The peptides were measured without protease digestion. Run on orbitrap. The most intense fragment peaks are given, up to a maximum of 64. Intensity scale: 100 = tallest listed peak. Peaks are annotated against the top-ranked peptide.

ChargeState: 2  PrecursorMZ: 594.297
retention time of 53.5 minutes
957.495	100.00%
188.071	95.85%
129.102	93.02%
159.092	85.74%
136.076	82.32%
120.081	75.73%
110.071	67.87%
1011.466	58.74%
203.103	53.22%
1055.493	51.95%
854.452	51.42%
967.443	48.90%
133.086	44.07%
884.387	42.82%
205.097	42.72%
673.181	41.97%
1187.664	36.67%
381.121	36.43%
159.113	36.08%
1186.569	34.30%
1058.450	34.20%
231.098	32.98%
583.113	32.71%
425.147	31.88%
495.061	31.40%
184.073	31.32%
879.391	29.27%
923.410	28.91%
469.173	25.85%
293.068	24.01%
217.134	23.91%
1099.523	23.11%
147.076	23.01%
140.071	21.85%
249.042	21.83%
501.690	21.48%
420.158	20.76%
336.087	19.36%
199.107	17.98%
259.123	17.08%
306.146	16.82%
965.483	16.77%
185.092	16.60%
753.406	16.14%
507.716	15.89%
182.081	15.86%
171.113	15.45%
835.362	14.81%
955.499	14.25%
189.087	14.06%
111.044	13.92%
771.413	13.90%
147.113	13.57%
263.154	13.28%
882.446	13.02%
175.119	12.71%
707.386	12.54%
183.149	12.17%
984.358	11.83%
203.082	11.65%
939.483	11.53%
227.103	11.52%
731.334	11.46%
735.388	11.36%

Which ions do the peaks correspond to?
m/z 120.081: imm F
m/z 136.076: imm Y
m/z 159.092: imm W
m/z 203.103: a2
m/z 205.097: y1
m/z 231.098: b2
m/z 306.146: y2
m/z 854.452: a7
m/z 882.446: b7
m/z 939.483: y7-H2O
m/z 957.495: y7
m/z 965.483: b8-H2O

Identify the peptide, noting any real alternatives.
TEGKRYFTW, probability 0.99

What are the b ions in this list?
b2 and b7.

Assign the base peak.
m/z 957.495, ion y7, the last 7 residues (GKRYFTW), charge 1+.

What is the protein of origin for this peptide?
Neutral alpha-glucosidase C (GANC, Q8TET4), residues 402 to 410.